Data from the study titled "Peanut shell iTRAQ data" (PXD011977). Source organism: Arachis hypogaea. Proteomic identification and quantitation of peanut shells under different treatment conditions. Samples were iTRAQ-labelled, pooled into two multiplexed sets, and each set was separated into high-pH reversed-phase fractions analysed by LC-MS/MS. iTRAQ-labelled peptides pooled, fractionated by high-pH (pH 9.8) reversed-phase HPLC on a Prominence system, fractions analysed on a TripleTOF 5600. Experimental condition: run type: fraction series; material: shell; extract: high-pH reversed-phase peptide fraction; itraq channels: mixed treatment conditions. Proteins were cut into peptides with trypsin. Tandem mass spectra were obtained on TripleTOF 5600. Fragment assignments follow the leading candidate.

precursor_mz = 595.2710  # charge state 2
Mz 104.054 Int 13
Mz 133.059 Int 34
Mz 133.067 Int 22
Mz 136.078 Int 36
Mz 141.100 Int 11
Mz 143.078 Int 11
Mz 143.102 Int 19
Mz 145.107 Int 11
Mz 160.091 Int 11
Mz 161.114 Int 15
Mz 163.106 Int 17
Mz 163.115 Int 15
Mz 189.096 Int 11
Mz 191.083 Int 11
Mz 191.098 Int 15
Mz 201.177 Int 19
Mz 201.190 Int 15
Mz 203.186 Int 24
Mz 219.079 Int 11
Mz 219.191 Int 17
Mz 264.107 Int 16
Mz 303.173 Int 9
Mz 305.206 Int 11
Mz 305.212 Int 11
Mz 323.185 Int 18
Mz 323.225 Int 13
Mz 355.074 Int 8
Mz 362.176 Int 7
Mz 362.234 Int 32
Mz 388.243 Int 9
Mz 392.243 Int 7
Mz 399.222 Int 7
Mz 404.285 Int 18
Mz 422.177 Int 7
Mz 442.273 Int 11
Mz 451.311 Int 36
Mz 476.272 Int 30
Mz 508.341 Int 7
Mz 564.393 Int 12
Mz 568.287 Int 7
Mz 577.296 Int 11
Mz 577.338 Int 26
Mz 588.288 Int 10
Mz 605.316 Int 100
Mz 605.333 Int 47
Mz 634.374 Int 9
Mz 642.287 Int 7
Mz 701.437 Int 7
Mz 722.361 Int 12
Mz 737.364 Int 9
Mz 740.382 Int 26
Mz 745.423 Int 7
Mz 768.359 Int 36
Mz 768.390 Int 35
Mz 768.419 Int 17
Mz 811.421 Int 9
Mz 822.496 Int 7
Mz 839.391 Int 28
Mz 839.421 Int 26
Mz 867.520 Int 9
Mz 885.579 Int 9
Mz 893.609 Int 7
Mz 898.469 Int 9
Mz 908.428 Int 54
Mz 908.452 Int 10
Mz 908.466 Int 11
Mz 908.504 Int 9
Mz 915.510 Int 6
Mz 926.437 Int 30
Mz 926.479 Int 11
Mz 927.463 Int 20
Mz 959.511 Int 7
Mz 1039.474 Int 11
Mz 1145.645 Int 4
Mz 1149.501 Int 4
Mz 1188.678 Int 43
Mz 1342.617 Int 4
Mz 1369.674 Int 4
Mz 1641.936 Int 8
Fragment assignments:
imm(M)	104.054
y1	133.059
imm(Y)	136.078
tag ion	305.212
b1	362.234
y4	422.177
b2	476.272
b3-NH3	588.288
b3	605.316
a4	740.382
b4	768.390
a5	811.421
b5	839.421
b6-H2O	908.452
b6	926.437
b7-H2O	1039.474
Assignment: (itraq8)-GNEYASMN (99%)
Theoretical neutral mass: 1188.5388 Da | Explained intensity: 32% | Bond coverage: 7 of 7 | Source protein: Formate dehydrogenase, mitochondrial (Ahy_A05g022553, A0A444Z225) | Location: 44-51 | Protein's organism: Arachis hypogaea | Precursor neutral mass: 1188.527 Da | Order taken from the database: none